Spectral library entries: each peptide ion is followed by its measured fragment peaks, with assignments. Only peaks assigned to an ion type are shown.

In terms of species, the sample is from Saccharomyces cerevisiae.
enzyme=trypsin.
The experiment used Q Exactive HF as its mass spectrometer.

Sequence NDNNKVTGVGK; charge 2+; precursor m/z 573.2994
84.081 78 imm(K-NH3)
87.056 40 a1
88.039 24 imm(D)
101.107 9 imm(K)
129.102 86 y1-H2O
130.086 36 y1-NH3
147.113 34 y1
186.123 26 y2-H2O
187.108 9 y2-NH3
202.082 14 a2
204.134 100 y2
212.066 15 b2-H2O
213.051 6 b2-NH3
230.077 26 b2
258.146 4 internal-VTG
303.203 10 y3
326.110 3 b3-H2O
327.093 3 b3-NH3
344.118 4 b3
360.223 22 y4
441.137 6 b4-NH3
450.253 7 y9-NH3++
458.166 3 b4
458.763 7 y9++
461.272 37 y5
507.768 3 y10-NH3++
516.271 8 y10++
560.341 32 y6
564.786 11 precursor-NH3++
569.227 5 b5-NH3
685.323 4 b6
688.435 12 y7
802.478 4 y8
916.527 4 y9
Estimated confidence: 99%